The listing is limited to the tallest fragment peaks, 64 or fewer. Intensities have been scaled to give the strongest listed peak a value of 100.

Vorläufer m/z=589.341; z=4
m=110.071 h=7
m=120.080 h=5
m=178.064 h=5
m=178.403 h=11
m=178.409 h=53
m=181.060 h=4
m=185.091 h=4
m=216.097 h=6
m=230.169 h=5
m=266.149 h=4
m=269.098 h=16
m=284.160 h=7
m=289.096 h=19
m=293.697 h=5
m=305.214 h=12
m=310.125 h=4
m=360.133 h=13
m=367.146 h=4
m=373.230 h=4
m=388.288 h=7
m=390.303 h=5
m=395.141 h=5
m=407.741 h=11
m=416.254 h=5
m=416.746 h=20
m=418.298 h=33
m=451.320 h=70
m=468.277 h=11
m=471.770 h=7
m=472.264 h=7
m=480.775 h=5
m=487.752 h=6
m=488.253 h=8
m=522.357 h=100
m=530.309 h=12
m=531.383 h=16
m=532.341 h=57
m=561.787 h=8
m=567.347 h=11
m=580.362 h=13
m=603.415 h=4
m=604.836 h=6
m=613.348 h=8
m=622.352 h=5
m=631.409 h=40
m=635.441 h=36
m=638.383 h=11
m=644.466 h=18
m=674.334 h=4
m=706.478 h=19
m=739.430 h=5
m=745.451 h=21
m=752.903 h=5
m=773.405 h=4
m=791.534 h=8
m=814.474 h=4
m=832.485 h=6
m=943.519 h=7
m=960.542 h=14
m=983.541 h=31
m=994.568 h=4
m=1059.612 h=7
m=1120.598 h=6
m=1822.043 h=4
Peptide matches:
1. [TMTpro]-LNVNSQVTTVC[Carbamidomethyl]QALAK[TMTpro] 0.99
Mods: a TMTpro tag on the N-terminus, carbamidomethylation on C11 and a TMTpro tag on K16
Backbone bonds with an ion: 12 of 15
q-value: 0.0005
Species: Homo sapiens
Measured neutral mass: 2353.335 Da
Order taken from the database: T8-V10, C11-Q12
Peak identities: [(451.320, "y1 +K[TMTpro]"), (522.357, "y2 +A"), (635.441, "y3 +L"), (706.478, "y4 +A"), (994.568, "y6 +C[Carbamidomethyl]Q"), (418.298, "b1 +[TMTpro]-L"), (532.341, "b2 +N"), (631.409, "b3 +V"), (745.451, "b4 +N"), (832.485, "b5 +S"), (960.542, "b6 +Q"), (1059.612, "b7 +V"), (814.474, "b5-H2O"), (943.519, "b6-NH3"), (390.303, "a1"), (603.415, "a3"), (216.097, "int SQ"), (289.096, "int C[Carbamidomethyl]Q"), (360.133, "int C[Carbamidomethyl]QA"), (305.214, "cleaved tag")]

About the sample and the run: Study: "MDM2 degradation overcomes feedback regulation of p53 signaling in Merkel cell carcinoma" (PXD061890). Material from Homo sapiens was analysed. Digested with trypsin. Mass spectrometer: Orbitrap Fusion Lumos. Fragmentation method: HCD.